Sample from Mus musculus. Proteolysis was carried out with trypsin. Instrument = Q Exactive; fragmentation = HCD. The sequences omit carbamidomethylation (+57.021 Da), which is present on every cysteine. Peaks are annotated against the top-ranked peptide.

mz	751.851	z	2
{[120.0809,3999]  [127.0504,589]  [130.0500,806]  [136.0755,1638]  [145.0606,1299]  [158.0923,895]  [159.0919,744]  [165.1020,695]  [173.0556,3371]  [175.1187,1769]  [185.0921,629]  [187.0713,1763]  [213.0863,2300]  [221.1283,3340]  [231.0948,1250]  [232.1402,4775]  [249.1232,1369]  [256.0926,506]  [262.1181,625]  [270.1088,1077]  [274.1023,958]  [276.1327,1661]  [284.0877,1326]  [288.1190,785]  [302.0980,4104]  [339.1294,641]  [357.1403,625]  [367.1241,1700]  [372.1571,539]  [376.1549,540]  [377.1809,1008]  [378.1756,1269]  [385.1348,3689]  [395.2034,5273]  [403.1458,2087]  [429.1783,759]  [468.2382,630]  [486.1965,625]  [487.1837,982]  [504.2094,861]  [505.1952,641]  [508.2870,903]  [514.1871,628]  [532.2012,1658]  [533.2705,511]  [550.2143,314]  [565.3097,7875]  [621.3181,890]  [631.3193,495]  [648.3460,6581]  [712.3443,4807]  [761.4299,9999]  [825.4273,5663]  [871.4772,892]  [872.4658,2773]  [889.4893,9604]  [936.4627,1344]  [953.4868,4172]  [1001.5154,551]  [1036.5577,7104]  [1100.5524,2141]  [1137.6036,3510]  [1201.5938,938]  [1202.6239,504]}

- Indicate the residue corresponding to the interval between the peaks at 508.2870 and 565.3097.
  The gap equals 57.0227 and corresponds to glycine (G), which has a residue mass of 57.0215.

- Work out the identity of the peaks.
  175.1187	y1+ +R
232.1402	y2+ +G
395.2034	y3+ +Y
508.2870	y4+ +L
565.3097	y5+ +G
712.3443	y6+ +M(ox)
825.4273	y7+ +L
953.4868	y8+ +Q
1100.5524	y9+ +F
1201.5938	y10+ +T
173.0556	b2+ +DG
302.0980	b3+ +E
403.1458	b4+ +T
550.2143	b5+ +F
158.0923	y1-NH3+
378.1756	y3-NH3+
648.3460	y6-CH4SO+
761.4299	y7-CH4SO+
889.4893	y8-CH4SO+
936.4627	y8-NH3+
1036.5577	y9-CH4SO+
1137.6036	y10-CH4SO+
284.0877	b3-H2O+
385.1348	b4-H2O+
532.2012	b5-H2O+
145.0606	a2+
274.1023	a3+
187.0713	internal GE
221.1283	internal TF-CO
249.1232	internal TF
270.1088	internal GET-H2O
276.1327	internal FQ
288.1190	internal GET
377.1809	internal TFQ
120.0809	imm(F)
136.0755	imm(Y)

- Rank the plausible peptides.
  DGETFQLM(ox)GLYGR
Reliability: 0.99

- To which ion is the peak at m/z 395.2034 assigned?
  Assignment for m/z 395.2034: y3+, i.e. the last 3 residues (YGR), charge 1+.